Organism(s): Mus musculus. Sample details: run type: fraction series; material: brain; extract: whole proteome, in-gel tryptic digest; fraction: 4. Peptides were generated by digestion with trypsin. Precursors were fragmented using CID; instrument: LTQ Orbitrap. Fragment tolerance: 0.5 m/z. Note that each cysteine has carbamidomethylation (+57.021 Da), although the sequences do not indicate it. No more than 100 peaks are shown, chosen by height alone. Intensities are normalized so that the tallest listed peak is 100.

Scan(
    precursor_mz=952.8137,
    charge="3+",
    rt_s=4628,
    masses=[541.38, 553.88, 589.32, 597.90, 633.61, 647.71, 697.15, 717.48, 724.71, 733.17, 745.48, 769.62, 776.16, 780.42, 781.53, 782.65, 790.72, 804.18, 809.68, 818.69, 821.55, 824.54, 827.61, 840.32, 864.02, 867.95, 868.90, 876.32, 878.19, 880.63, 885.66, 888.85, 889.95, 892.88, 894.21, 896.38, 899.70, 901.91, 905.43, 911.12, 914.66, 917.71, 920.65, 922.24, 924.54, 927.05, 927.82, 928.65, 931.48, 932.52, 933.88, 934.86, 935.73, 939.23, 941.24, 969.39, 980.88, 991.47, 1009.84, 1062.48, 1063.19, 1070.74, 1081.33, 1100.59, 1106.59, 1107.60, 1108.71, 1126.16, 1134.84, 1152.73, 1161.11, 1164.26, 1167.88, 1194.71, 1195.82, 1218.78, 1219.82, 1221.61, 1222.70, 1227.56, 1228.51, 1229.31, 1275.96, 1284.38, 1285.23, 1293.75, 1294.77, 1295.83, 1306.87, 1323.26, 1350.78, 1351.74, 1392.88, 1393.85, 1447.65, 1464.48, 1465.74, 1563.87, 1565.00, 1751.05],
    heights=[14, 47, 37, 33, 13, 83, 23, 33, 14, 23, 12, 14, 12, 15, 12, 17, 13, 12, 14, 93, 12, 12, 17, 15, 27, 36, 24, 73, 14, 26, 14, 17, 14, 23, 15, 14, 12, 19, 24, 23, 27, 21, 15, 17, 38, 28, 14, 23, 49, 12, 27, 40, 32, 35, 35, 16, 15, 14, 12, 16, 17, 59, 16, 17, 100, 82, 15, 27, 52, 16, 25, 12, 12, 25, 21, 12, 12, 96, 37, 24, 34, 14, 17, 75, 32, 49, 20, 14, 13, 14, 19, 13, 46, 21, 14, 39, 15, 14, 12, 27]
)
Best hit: AVVIHGFVEELVVNEDPEYQWIDR, probability 0.99
Mods: none
Formula: C131H194N32O40
Calculated monoisotopic mass: 2855.4130 Da
Share of listed intensity explained: 51%
Protein: C2 domain-containing protein 5 (C2cd5, Q7TPS5)
Location: 158-181
Protein's organism: Mus musculus
Precursor neutral mass: 2855.419 Da
Stretches of unproven order: A1-E10, E18-Y19, D23-R24
Fragment ions: 589.32 y4+ | 717.48 y5+ | 1106.59 y8+ | 553.88 y8++ | 1221.61 y9+ | 1350.78 y10+ | 1563.87 y12+ | 782.65 y12++ | 541.38 b10++ | 1194.71 b11+ | 597.90 b11++ | 1293.75 b12+ | 647.71 b12++ | 1392.88 b13+ | 697.15 b13++ | 818.69 b15++ | 1751.05 b16+ | 876.32 b16++ | 924.54 b17++ | 1070.74 b19++ | 1134.84 b20++ | 1227.56 b21++ | 1284.38 b22++ | 991.47 y7-H2O+ | 1447.65 y11-NH3+ | 809.68 b15-H2O++ | 1218.78 b21-H2O++ | 1107.60 y8+ isotope | 1195.82 b11+ isotope | 1222.70 y9+ isotope | 1294.77 b12+ isotope | 1351.74 y10+ isotope | 1393.85 b13+ isotope | 1565.00 y12+ isotope